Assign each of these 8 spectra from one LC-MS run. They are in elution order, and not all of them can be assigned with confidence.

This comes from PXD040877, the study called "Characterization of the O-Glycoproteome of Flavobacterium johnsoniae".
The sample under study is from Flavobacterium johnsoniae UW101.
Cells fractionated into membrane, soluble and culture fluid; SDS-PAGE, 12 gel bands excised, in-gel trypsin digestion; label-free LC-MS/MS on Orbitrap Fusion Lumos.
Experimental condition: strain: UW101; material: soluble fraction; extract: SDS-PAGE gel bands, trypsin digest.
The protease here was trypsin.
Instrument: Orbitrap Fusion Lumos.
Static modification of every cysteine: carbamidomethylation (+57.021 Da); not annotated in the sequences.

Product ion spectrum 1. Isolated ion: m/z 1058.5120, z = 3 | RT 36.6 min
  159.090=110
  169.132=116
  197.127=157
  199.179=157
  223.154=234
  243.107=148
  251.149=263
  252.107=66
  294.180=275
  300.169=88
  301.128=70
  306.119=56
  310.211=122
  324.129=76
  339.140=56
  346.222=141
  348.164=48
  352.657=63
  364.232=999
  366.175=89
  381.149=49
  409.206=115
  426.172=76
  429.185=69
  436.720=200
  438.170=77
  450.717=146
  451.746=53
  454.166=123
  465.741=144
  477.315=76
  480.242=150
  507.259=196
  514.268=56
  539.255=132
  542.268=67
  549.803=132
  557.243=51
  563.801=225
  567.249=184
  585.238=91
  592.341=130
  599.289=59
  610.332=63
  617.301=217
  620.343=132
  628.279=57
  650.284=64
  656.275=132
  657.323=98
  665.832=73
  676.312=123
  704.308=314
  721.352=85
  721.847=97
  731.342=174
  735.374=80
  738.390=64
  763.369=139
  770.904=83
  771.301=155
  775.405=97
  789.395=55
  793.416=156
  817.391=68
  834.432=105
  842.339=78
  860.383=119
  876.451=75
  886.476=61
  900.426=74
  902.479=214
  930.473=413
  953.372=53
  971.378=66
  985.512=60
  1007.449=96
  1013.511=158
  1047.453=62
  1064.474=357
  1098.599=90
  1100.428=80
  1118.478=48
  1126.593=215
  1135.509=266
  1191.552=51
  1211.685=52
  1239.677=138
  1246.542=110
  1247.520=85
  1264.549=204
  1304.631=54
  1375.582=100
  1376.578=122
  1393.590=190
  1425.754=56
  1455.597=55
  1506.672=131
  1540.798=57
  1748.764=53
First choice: ILHIDSNHPVLWNQLEEAGFENHADFK
Estimated confidence: secure
Fragment annotation: 159.090 imm(W); 169.132 int. PV-CO; 197.127 int. PV; 199.179 a2; 223.154 int. LH-CO; 243.107 int. NQ; 251.149 int. LH; 252.107 int. NH; 294.180 y2; 300.169 int. LW; 301.128 int. WN; 310.211 int. PVL; 324.129 int. HAD; 339.140 int. SNH; 346.222 b3-H2O; 364.232 b3; 366.175 y6^2+; 381.149 int. ENH; 409.206 y3; 429.185 int. WNQ; 438.170 int. NHAD; 454.166 int. DSNH; 465.741 b8^2+; 477.315 b4; 480.242 y4; 514.268 b9^2+; 542.268 int. LWNQ; 563.801 b10^2+; 592.341 b5; 599.289 y5-H2O; 610.332 int. PVLWN; 617.301 y5; 620.343 b11^2+; 731.342 y6; 738.390 int. PVLWNQ; 775.405 b7-H2O; 793.416 b7; 834.432 b14^2+; 860.383 y7; 902.479 a8; 930.473 b8; 1007.449 y8; 1047.453 y9-NH3; 1064.474 y9; 1098.599 a10; 1118.478 y10-NH3; 1126.593 b10; 1135.509 y10; 1211.685 a11; 1239.677 b11; 1246.542 y11-H2O; 1247.520 y11-NH3; 1264.549 y11; 1375.582 y12-H2O; 1376.578 y12-NH3; 1393.590 y12; 1425.754 b12; 1506.672 y13; 1748.764 y15

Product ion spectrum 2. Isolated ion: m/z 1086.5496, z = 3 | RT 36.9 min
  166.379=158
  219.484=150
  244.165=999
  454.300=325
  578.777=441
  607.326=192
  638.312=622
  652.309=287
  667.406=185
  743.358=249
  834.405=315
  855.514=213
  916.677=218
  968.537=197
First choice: SSFDRIQHAGGFISVNTSGNTIDANTIPIPK
Estimated confidence: uncertain
Fragment annotation: 244.165 y2; 454.300 y4; 578.777 b11^2+; 652.309 b12^2+; 743.358 b14-H2O^2+; 834.405 b7; 968.537 y9

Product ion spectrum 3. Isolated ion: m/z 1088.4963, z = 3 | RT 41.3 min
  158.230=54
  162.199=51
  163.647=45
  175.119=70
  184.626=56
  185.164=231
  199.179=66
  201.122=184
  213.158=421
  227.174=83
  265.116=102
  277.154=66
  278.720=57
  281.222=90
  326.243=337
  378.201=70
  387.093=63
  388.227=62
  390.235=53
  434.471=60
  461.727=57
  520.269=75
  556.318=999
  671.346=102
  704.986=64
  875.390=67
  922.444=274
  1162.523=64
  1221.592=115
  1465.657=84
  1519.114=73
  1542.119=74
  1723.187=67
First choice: LVLLYTYECDLGDGWEDAEVHNDPANVR
Estimated confidence: probable
Fragment annotation: 175.119 y1; 185.164 a2; 199.179 int. LL-CO; 213.158 b2; 227.174 int. LL; 265.116 int. YT; 277.154 int. LY; 326.243 b3; 378.201 int. LYT; 388.227 y3; 390.235 int. LLY; 461.727 y8^2+; 556.318 y5; 671.346 y6; 922.444 y8; 1221.592 y11; 1465.657 y13

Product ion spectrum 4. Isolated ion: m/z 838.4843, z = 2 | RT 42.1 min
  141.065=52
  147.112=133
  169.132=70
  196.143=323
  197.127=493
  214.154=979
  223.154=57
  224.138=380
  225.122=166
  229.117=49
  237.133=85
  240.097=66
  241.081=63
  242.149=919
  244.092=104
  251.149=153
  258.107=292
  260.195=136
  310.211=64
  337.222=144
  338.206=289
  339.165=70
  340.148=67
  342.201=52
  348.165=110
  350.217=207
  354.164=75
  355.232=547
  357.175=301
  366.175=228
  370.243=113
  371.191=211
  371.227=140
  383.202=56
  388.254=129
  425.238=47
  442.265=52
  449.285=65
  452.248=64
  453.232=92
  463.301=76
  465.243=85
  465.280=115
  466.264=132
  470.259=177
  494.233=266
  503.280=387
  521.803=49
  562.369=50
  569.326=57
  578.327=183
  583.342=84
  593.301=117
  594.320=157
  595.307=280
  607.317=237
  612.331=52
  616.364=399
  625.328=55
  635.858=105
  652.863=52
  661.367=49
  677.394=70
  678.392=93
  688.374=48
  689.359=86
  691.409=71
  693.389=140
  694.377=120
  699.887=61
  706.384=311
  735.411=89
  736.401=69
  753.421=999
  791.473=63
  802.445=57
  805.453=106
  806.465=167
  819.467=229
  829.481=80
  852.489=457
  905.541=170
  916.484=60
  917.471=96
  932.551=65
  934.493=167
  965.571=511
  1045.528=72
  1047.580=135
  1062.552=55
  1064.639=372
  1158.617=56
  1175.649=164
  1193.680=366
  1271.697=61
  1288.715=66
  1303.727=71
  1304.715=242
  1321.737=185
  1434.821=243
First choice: QLLQEVLVHLDQLK
Estimated confidence: secure
Fragment annotation: 147.112 y1; 214.154 a2; 223.154 int. HL-CO; 224.138 b2-H2O; 225.122 b2-NH3; 229.117 int. EV; 237.133 int. VH; 240.097 int. QE-H2O; 242.149 b2; 244.092 int. DQ; 251.149 int. HL; 258.107 int. QE; 260.195 y2; 337.222 b3-H2O; 338.206 b3-NH3; 339.165 int. QEV-H2O; 342.201 int. EVL; 350.217 int. LVH; 355.232 b3; 357.175 int. QEV; 366.175 int. HLD; 370.243 y3-H2O; 371.191 int. LQE; 371.227 y3-NH3; 388.254 y3; 449.285 int. VLVH; 463.301 int. LVHL; 465.243 int. VHLD; 465.280 b4-H2O; 466.264 b4-NH3; 470.259 int. LQEV; 494.233 int. HLDQ; 503.280 y4; 521.803 b9-H2O^2+; 594.320 b5-H2O; 595.307 b5-NH3; 612.331 b5; 616.364 y5; 635.858 b11-H2O^2+; 652.863 y11-NH3^2+; 661.367 y11^2+; 693.389 b6-H2O; 694.377 b6-NH3; 699.887 b12-H2O^2+; 735.411 y6-H2O; 736.401 y6-NH3; 753.421 y6; 806.465 b7-H2O; 829.481 precursor-H2O^2+; 852.489 y7; 905.541 b8-H2O; 965.571 y8; 1064.639 y9; 1193.680 y10; 1271.697 b11-NH3; 1288.715 b11; 1303.727 y11-H2O; 1304.715 y11-NH3; 1321.737 y11; 1434.821 y12

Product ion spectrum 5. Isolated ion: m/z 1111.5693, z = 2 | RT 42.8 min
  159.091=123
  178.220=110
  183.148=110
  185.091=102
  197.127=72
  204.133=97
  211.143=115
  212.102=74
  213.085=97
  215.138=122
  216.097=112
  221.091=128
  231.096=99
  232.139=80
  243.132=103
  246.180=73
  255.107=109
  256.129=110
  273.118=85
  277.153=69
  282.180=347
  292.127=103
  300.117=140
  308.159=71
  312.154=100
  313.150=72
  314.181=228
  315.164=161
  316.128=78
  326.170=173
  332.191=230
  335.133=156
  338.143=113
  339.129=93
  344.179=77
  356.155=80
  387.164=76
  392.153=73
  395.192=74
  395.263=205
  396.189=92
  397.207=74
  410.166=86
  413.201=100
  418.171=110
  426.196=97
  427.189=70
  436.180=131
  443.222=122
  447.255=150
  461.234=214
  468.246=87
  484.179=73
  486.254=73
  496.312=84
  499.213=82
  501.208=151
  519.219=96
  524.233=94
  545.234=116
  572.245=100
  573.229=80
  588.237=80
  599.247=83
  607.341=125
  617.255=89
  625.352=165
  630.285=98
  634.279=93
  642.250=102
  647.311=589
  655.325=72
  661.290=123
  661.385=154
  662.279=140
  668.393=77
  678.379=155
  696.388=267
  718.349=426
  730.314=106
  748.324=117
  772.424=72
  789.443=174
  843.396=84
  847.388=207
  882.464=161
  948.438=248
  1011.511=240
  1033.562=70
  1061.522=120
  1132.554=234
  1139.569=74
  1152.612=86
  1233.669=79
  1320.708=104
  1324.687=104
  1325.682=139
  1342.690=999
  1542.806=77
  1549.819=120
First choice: ELTESITQSSLMIQTLSNVK
Estimated confidence: probable
Fragment annotation: 215.138 a2; 243.132 b2; 246.180 y2; 326.170 b3-H2O; 344.179 b3; 447.255 y4; 655.325 b6-H2O; 661.385 y6; 772.424 y7-NH3; 789.443 y7; 1033.562 y9; 1233.669 y11; 1320.708 y12; 1549.819 y14
Likely co-fragmented peptide: YGNTTAASIPIALTEAWEQGK [z=2] - 204.133 y2; 221.091 b2; 332.191 y3; 335.133 b3; 436.180 b4; 461.234 y4; 647.311 y5; 718.349 y6; 847.388 y7; 948.438 y8; 1061.522 y9; 1132.554 y10; 1342.690 y12; 1542.806 y14

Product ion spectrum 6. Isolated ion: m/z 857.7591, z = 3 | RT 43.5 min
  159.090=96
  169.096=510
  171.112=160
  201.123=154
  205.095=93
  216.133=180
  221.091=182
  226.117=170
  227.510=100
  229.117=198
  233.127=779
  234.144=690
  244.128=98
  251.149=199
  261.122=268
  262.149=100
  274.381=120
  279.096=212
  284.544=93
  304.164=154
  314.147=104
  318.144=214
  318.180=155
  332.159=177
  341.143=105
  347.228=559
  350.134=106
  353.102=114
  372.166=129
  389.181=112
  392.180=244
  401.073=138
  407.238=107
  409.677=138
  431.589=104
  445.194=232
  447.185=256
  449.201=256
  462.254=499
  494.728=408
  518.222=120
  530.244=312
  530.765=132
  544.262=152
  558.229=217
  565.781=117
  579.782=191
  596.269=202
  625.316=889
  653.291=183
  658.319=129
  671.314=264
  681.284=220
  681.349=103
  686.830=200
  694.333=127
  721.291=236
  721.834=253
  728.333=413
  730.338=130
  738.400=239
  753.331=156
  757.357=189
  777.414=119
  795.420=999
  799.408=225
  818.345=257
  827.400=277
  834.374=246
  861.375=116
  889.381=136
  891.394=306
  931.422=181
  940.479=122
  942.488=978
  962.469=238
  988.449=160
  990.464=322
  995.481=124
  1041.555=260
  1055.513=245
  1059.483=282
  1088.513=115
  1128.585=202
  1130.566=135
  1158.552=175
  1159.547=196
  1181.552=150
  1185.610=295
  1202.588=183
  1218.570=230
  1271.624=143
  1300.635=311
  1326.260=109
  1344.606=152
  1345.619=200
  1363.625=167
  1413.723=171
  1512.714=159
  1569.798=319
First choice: APYGEYAHLGVLDGSVFGIYDLSK
Estimated confidence: secure
Fragment annotation: 169.096 b2; 171.112 int. LG; 201.123 int. LS; 205.095 int. FG; 216.133 y2-H2O; 221.091 int. YG; 226.117 int. GSV-H2O; 229.117 int. LD; 233.127 int. PY-CO; 234.144 y2; 244.128 int. GSV; 251.149 int. HL; 261.122 int. PY; 279.096 int. YD; 304.164 a3; 314.147 b3-H2O; 318.144 int. PYG; 318.180 int. FGI; 332.159 b3; 347.228 y3; 350.134 int. YGE; 372.166 int. YAH; 389.181 b4; 392.180 int. IYD; 407.238 int. HLGV; 445.194 b8^2+; 447.185 int. PYGE; 449.201 int. GIYD; 462.254 y4; 518.222 b5; 530.244 b10^2+; 579.782 b11^2+; 625.316 y5; 653.291 a6; 681.284 b6; 738.400 y6; 777.414 y7-H2O; 795.420 y7; 889.381 b8; 942.488 y8; 1041.555 y9; 1055.513 b20^2+; 1059.483 b10; 1128.585 y10; 1158.552 b11; 1159.547 b11 isotope; 1185.610 y11; 1271.624 b12; 1300.635 y12; 1413.723 y13; 1512.714 b15-H2O; 1569.798 y15

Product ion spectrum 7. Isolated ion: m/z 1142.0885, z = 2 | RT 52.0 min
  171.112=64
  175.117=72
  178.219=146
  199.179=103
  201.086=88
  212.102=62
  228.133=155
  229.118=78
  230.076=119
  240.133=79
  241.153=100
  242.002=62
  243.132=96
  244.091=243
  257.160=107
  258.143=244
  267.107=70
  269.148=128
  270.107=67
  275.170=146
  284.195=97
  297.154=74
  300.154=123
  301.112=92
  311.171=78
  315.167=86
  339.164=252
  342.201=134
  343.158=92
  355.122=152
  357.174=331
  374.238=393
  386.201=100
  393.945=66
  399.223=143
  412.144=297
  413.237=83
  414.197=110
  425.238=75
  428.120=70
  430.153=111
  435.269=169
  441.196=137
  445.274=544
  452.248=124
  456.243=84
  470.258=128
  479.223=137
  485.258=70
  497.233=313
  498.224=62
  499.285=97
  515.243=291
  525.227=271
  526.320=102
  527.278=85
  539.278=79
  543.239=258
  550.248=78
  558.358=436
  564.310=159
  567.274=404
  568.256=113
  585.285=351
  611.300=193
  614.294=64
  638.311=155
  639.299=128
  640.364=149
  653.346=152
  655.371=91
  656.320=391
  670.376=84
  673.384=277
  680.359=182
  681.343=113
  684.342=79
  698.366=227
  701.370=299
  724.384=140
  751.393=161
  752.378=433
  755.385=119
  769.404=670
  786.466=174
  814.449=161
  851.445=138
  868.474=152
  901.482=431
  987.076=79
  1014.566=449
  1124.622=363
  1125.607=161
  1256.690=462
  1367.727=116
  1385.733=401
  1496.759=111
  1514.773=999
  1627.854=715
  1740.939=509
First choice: EAGDGILIEELEISLHEFIR
Estimated confidence: secure
Fragment annotation: 171.112 int. GI; 175.117 y1; 201.086 b2; 230.076 int. GDG; 243.132 int. IE; 244.091 int. AGD; 267.107 int. HE; 284.195 int. GIL; 301.112 int. AGDG; 343.158 int. GDGI; 355.122 b4-H2O; 399.223 int. DGIL; 412.144 b5-H2O; 430.153 b5; 435.269 y3; 485.258 int. LIEE; 515.243 a6; 525.227 b6-H2O; 543.239 b6; 564.310 y4; 638.311 b7-H2O; 656.320 b7; 684.342 y5-NH3; 701.370 y5; 751.393 b8-H2O; 769.404 b8; 814.449 y6; 901.482 y7; 1014.566 y8; 1256.690 y10; 1367.727 y11-H2O; 1385.733 y11; 1496.759 y12-H2O; 1514.773 y12; 1627.854 y13; 1740.939 y14

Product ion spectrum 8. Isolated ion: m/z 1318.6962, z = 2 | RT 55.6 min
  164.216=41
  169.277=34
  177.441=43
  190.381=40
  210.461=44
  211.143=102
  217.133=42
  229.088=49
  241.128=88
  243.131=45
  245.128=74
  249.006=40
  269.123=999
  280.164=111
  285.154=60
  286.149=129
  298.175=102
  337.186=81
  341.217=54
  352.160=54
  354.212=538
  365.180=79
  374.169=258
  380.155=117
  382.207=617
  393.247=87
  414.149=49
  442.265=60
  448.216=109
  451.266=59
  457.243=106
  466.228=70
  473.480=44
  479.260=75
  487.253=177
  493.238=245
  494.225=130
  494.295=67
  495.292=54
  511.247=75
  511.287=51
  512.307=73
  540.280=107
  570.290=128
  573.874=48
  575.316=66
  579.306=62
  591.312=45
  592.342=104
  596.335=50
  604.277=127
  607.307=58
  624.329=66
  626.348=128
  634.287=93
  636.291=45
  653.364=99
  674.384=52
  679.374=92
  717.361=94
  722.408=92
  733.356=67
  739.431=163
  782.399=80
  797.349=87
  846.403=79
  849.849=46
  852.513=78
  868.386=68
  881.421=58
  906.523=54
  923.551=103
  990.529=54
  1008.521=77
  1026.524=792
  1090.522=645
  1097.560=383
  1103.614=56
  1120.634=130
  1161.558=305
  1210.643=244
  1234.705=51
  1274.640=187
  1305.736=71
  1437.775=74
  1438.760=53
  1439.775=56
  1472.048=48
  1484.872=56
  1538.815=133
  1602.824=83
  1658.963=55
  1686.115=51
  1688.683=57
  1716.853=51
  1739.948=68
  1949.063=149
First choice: IEPGNLPLSLTNILAPFELM[Oxidation]YFK
Estimated confidence: secure
Fragment annotation: 243.131 b2; 457.243 y3; 493.238 b5-H2O; 494.225 b5-NH3; 511.247 b5; 540.280 y4-CH4SO; 596.335 a6; 604.277 y4; 607.307 b6-NH3; 624.329 b6; 653.364 y5-CH4SO; 717.361 y5; 782.399 y6-CH4SO; 846.403 y6; 1026.524 y8-CH4SO; 1090.522 y8; 1097.560 y9-CH4SO; 1161.558 y9; 1210.643 y10-CH4SO; 1274.640 y10; 1437.775 y12-CH4SO; 1538.815 y13-CH4SO; 1602.824 y13; 1949.063 y17-CH4SO